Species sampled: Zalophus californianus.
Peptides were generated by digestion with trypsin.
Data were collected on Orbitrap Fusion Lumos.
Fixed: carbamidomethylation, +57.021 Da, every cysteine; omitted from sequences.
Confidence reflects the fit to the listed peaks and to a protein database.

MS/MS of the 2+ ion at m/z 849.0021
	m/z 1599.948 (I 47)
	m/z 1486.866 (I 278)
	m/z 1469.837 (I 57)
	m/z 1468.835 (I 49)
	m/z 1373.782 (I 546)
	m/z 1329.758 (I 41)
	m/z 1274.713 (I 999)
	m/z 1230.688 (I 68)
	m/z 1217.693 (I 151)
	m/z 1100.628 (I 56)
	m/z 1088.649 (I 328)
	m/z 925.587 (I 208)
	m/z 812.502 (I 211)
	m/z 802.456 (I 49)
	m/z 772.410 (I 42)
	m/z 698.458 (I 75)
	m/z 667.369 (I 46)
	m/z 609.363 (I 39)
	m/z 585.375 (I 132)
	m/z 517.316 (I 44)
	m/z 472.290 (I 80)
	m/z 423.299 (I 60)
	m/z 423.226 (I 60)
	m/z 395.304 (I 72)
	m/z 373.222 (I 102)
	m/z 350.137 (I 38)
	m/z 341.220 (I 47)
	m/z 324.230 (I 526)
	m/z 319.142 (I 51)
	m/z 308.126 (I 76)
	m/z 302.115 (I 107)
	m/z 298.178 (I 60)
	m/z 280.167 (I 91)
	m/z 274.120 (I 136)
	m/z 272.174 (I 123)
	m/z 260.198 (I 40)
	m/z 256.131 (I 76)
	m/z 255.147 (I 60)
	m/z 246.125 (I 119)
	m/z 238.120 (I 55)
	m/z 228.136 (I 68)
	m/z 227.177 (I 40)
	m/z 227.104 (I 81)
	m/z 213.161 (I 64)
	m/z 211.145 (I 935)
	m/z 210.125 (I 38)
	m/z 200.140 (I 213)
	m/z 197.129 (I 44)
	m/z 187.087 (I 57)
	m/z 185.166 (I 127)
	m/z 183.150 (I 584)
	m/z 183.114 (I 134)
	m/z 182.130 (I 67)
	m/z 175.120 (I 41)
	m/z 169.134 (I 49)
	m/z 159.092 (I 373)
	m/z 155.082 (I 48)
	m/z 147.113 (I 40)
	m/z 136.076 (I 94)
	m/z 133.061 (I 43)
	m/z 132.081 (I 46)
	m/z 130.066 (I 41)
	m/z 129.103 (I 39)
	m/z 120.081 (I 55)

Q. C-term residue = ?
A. R (arginine).

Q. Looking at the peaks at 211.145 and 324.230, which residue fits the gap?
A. The spacing of 113.085 matches leucine or isoleucine (L/I), whose residue mass is 113.084.

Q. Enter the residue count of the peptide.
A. Length: 15 residues.

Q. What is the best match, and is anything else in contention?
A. PLLVGEYLNIIVTPR - confident

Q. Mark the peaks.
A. y1 at 175.12 | y2 at 272.17 | y3 at 373.22 | y4 at 472.29 | y5 at 585.38 | y6 at 698.46 | y7 at 812.50 | y8 at 925.59 | y9 at 1088.65 | y10 at 1217.69 | y11 at 1274.71 | y12 at 1373.78 | y13 at 1486.87 | y14 at 1599.95 | b2 at 211.15 | b3 at 324.23 | b4 at 423.30 | b6 at 609.36 | y2-17 at 255.15 | y13-17 at 1469.84 | a2 at 183.15 | a4 at 395.30 | internal-LV-28 at 185.17 | internal-LN-28 at 200.14 | internal-LV at 213.16 | internal-LL at 227.18 | internal-LN at 228.14 | internal-VTP-18 at 280.17 | internal-VTP at 298.18 | internal-LNI at 341.22 | internal-GEY at 350.14 | immonium Y at 136.08

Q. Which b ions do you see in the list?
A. b2, b3, b4 and b6.

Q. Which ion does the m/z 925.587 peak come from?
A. mz=925.587; ion=y8; description=the last 8 residues (LNIIVTPR), charge 1+